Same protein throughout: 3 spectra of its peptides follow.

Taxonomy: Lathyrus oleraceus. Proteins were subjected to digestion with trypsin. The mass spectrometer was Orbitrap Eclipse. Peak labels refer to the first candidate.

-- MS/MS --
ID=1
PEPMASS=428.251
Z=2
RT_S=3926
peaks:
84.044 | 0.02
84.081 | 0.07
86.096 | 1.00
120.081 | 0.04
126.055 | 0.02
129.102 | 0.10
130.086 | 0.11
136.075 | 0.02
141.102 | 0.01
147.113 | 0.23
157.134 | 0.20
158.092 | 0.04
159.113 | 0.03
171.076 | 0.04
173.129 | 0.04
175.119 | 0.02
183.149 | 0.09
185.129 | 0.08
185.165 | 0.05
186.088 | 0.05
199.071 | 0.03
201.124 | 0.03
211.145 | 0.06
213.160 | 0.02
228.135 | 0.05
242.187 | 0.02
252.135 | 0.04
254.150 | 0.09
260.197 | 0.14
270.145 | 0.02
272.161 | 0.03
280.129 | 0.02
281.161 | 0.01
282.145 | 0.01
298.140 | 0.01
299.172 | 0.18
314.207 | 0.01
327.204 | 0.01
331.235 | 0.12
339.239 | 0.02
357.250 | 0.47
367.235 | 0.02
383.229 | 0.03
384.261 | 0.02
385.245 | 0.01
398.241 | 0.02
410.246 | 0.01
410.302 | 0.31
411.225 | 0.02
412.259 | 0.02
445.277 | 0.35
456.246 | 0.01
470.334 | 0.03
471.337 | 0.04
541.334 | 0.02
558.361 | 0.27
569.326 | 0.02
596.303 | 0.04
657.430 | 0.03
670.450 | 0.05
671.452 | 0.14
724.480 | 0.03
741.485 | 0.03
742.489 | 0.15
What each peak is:
147.113 y1+ +K
260.197 y2+ +L
331.235 y3+ +A
445.277 y4+ +N
558.361 y5+ +I
657.430 y6+ +V
199.071 b2+ +(-17.03)-QS
298.140 b3+ +V
411.225 b4+ +I
596.303 b6+ +NA
129.102 y1-H2O+
130.086 y1-NH3+
242.187 y2-H2O+
314.207 y3-NH3+
541.334 y5-NH3+
280.129 b3-H2O+
84.044 a1+
171.076 a2+
270.145 a3+
383.229 a4+
158.092 internal NA-CO
185.165 internal VI-CO
186.088 internal NA
213.160 internal VI
228.135 internal IN
299.172 internal INA
327.204 internal VIN
398.241 internal VINA
412.259 internal INAL
84.081 imm K-NH3
86.096 imm L/I
First choice: (-17.03)-QSVINALK
Conf.: 0.99
Likely co-fragmented peptide: IASLIPIK/2 at m/z 427.79, with b2+ 185.129, b3+ 272.161, y3+ 357.250, b4+ 385.245, y4+ 470.334, y6+ 670.450, y7+ 741.485

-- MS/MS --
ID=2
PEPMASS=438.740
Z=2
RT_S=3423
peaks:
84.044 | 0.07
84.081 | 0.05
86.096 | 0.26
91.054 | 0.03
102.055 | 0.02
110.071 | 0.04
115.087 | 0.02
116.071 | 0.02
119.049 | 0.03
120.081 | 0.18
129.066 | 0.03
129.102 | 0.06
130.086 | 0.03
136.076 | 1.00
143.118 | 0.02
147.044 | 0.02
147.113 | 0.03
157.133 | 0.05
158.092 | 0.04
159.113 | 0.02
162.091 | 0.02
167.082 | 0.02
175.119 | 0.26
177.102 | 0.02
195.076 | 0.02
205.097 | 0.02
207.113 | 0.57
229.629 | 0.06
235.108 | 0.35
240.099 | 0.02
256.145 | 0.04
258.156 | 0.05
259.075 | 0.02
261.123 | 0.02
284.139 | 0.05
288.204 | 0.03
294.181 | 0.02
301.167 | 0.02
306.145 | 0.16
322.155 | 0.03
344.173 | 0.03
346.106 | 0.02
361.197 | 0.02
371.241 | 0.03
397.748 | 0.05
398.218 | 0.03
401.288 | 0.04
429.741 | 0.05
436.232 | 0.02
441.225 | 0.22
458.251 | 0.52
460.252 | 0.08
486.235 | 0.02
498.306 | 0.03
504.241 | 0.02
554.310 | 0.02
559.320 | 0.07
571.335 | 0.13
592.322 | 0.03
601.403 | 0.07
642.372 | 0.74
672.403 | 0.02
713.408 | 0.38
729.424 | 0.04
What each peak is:
175.119 y1+ +R
361.197 y2+ +W
458.251 y3+ +P
571.335 y4+ +L
642.372 y5+ +A
713.408 y6+ +A
235.108 b2+ +YA
306.145 b3+ +A
158.092 y1-NH3+
344.173 y2-NH3+
441.225 y3-NH3+
554.310 y4-NH3+
207.113 a2+
256.145 internal PW-CO
284.139 internal PW
86.096 imm L/I
136.076 imm Y
First choice: YAALPWR
Conf.: 0.99

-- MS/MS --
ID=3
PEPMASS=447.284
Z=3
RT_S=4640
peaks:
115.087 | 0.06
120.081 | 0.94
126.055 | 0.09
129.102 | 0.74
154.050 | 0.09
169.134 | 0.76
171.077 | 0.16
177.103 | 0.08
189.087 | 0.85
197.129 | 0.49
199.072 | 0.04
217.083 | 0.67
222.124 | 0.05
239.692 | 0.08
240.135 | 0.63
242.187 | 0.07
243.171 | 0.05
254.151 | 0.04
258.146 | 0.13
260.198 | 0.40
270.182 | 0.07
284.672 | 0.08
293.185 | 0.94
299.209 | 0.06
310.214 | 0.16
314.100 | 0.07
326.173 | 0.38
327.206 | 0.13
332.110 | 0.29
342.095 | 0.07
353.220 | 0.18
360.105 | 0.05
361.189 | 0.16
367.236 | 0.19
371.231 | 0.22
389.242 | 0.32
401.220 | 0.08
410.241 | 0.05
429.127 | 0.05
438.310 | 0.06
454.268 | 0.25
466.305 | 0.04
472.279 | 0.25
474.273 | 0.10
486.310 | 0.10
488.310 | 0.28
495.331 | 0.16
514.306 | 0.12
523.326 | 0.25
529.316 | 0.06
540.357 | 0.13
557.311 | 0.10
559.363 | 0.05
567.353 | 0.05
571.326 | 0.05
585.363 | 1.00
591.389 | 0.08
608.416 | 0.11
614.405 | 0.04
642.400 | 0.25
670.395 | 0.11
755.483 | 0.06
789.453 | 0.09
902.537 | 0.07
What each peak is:
260.198 y2+ +KL
389.242 y3+ +E
488.310 y4+ +V
585.363 y5+ +P
293.185 y5++
789.453 y7+ +GF
902.537 y8+ +I
242.187 b2+ +IK
438.310 b4+ +PV
608.416 b6+ +IG
755.483 b7+ +F
243.171 y2-NH3+
371.231 y3-H2O+
567.353 y5-H2O+
284.672 y5-NH3++
591.389 b6-NH3+
270.182 internal VIG
310.214 internal PVI
326.173 internal PVE
367.236 internal PVIG
401.220 internal GFPV
454.268 internal PVEK
514.306 internal PVIGF
120.081 imm F
First choice: IKPVIGFPVEKL
Conf.: 0.99

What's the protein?
NADP-dependent oxidoreductase domain-containing protein (KIW84_055380, A0A9D4X078, Pisum sativum).

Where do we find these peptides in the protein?
YAALPWR (161-167), QSVINALK (171-178), IKPVIGFPVEKL (382-393).

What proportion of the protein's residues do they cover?
The coverage comes to 27 of 393 residues, or 7%.